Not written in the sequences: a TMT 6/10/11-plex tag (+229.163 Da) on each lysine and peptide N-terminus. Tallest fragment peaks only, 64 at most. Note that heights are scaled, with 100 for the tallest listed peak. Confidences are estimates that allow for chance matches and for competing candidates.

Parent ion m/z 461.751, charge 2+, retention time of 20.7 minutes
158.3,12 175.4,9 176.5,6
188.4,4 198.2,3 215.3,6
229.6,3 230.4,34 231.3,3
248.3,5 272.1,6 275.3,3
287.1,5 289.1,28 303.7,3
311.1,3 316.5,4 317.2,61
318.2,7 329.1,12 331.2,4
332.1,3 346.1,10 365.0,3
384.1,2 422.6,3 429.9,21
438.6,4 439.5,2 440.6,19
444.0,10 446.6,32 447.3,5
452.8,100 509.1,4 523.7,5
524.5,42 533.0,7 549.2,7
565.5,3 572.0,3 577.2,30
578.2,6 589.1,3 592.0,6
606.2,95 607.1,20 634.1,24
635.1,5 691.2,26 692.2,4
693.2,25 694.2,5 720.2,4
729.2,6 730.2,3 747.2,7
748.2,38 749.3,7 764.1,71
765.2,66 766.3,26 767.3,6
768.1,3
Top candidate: SPYGGGR
Confidence in the match: almost certain
Modified residues: only the fixed ones | Theoretical neutral mass: 921.4871 Da | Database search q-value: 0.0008 | Protein: Small ribosomal subunit protein uS4 (RPS9, P46781) | Residues: 163-169 | Taxon: Homo sapiens
Identified fragments: 272.1 (y3-NH3) | 289.1 (y3 or a1) | 317.2 (b1) | 329.1 (y4-NH3) | 346.1 (y4) | 452.8 (prec-H2O++) | 509.1 (y5) | 549.2 (a3) | 577.2 (b3) | 578.2 (b3 isotope) | 606.2 (y6) | 607.1 (y6 isotope) | 634.1 (b4) | 635.1 (b4 isotope) | 691.2 (b5) | 692.2 (b5 isotope) | 748.2 (b6) | 749.3 (b6 isotope)

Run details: Sample from Homo sapiens. Protease: trypsin. Measured on Orbitrap Fusion Lumos (CID). Fragments were measured at unit resolution, so match them within 0.5 m/z.